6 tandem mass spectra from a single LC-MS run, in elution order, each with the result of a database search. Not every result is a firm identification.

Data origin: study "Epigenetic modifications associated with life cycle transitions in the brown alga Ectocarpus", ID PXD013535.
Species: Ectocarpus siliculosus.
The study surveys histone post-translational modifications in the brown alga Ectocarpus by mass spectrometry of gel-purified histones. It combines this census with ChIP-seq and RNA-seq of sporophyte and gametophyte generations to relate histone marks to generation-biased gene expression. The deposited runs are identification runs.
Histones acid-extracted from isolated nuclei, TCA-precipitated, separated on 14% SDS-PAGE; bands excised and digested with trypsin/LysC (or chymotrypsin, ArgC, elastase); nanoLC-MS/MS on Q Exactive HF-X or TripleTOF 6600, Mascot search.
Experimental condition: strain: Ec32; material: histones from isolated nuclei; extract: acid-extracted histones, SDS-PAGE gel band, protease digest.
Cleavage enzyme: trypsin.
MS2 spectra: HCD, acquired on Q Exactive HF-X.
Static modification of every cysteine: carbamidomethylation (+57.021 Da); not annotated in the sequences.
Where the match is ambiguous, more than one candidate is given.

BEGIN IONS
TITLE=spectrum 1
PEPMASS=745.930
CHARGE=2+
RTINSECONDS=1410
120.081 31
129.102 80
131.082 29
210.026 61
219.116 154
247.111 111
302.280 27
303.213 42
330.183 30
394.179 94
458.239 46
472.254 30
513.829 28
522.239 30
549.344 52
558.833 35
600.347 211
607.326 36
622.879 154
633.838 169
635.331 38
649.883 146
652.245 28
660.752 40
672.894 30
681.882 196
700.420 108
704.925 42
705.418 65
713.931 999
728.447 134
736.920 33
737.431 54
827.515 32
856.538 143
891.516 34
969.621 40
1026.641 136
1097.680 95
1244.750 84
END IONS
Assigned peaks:
303.213  y2 +RK
600.347  y5 +PAE
728.447  y6 +K
856.538  y7 +K
969.621  y8 +I
1026.641  y9 +G
513.829  y9^2
1097.680  y10 +A
549.344  y10^2
1244.750  y11 +F
622.879  y11^2
247.111  b2 +M(+15.99)V
394.179  b3 +F
522.239  b5 +AG
891.516  b8 +IKK
129.102  y1-H2O
330.183  b3-CH4SO
458.239  b5-CH4SO
827.515  b8-CH4SO
219.116  a2
713.931  precursor-CH4SO^2
736.920  precursor-H2O^2
120.081  Imm-F
Interpretation: M(+15.99)VFAGIKKPAERK, 0.99
Elemental formula: C67H115N19O17S | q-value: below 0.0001 | Protein's organism: Ectocarpus siliculosus

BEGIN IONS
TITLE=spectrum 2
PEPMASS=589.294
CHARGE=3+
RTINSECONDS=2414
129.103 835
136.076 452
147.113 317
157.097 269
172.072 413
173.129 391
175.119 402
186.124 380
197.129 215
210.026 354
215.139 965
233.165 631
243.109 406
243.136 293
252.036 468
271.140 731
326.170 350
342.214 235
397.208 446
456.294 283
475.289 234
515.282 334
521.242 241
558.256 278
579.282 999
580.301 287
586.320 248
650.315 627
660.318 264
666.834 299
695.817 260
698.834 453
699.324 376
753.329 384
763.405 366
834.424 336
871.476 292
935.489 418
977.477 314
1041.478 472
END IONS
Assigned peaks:
175.119  y1 +R
1041.478  y8
521.242  y8^2
698.834  y12^2
157.097  b2 +VG
271.140  b3 +N
977.477  y8-CH4SO
666.834  y12-CH4SO^2
129.103  a2
243.109  int. GNA
Interpretation: VGNVGNALSFM(+15.99)NEKNR, 0.90
Elemental formula: C73H120N24O25S | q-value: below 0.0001 | Protein's organism: Ectocarpus siliculosus
Probable second peptide in the scan: ELTALAPSTM(+15.99)K [z=2] - y1 147.113, b2 243.136, y5 579.282, y6 650.315, y7 763.405, y9 935.489

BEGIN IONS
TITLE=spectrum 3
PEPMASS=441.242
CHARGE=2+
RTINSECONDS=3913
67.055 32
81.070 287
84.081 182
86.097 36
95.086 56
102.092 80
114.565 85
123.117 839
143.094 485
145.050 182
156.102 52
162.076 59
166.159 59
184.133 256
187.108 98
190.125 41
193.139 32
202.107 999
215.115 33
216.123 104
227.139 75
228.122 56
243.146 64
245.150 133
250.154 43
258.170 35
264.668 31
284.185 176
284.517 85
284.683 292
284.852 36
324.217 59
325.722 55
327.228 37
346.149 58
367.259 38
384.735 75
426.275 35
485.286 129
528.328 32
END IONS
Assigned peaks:
187.108  a2
84.081  Imm-K-NH3
86.097  Imm-L/I
Interpretation: DVLPYFK, 0.60

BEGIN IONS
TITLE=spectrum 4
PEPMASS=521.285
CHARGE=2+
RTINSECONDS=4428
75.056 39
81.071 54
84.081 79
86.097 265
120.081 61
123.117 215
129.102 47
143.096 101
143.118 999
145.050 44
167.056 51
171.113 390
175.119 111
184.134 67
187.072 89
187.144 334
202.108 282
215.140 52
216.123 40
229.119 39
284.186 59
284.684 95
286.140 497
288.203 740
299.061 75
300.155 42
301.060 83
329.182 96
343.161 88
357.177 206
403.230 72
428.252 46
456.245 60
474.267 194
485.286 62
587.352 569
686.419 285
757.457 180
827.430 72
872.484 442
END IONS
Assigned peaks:
827.430  y7
215.140  b2 +TI
129.102  y1-H2O
187.144  a2
84.081  Imm-K-NH3
86.097  Imm-L/I
120.081  Imm-F
Interpretation: TIFDFSAIK, 0.60
Probable second peptide in the scan: GIDAVLADLR [z=2] - b2 171.113, y1 175.119, b3 286.140, y2 288.203, b4 357.177, y3 403.230, b5 456.245, y4 474.267, y5 587.352, y6 686.419, y7 757.457, y8 872.484

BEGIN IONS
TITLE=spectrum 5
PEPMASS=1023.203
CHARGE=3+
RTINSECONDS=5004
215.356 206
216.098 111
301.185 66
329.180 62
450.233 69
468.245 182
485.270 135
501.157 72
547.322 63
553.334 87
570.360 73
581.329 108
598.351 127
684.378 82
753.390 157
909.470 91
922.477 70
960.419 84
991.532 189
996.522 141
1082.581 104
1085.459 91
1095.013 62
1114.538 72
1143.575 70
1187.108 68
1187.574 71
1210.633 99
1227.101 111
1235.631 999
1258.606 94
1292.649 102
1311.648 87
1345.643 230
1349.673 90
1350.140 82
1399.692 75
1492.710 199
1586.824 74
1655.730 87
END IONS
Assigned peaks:
301.185  y3 +GPK
547.322  y5 +FV
684.378  y6 +H
1082.581  y10
1311.648  y12 +ND
1586.824  y14 +FK
1095.013  y19^2
1187.108  y21^2 +AI
1235.631  y22^2 +P
1399.692  y25^2 +TNI
485.270  b5
598.351  b6 +I
1227.101  y22-NH3^2
468.245  b5-NH3
581.329  b6-NH3
991.532  b10-NH3
570.360  a6
216.098  int. TN
329.180  int. TNI
Interpretation: IGVTNIPAIEEVNMFKNDGEVIHFVGPK, 0.90
Elemental formula: C139H219N35O41S | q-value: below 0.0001 | Protein's organism: Ectocarpus siliculosus

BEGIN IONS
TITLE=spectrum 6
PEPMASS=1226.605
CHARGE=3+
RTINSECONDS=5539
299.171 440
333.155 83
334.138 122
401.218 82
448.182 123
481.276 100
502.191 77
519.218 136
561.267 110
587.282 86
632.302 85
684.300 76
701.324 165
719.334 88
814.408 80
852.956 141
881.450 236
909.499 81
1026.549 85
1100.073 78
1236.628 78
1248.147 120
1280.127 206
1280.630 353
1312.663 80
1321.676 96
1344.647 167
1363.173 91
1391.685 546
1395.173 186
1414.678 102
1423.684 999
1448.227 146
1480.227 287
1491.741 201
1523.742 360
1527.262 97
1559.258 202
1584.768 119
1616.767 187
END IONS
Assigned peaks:
881.450  y7
1321.676  y11
1236.628  y20^2
1280.127  y21^2 +S
1344.647  y22^2 +E
1395.173  y23^2 +T
1423.684  y24^2 +G
1480.227  y25^2 +I
1523.742  y26^2 +S
1559.258  y27^2 +A
1616.767  y28^2 +D
299.171  b3 +INA
561.267  b5 +FD
632.302  b6 +A
719.334  b7 +S
1363.173  y23-CH4SO^2
1391.685  y24-CH4SO^2
1414.678  y24-H2O^2
1448.227  y25-CH4SO^2
1491.741  y26-CH4SO^2
1527.262  y27-CH4SO^2
1584.768  y28-CH4SO^2
701.324  b7-H2O
814.408  b8-H2O
333.155  int. NAF
334.138  int. AFD
448.182  int. NAFD
1280.630  y21^2+i
Interpretation: INAFDASIGTESCVM(+15.99)SFIVQR(+14.02)PITEPGFYLER, 0.90
Elemental formula: C164H253N41O51S2 | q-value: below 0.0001 | Protein's organism: Ectocarpus siliculosus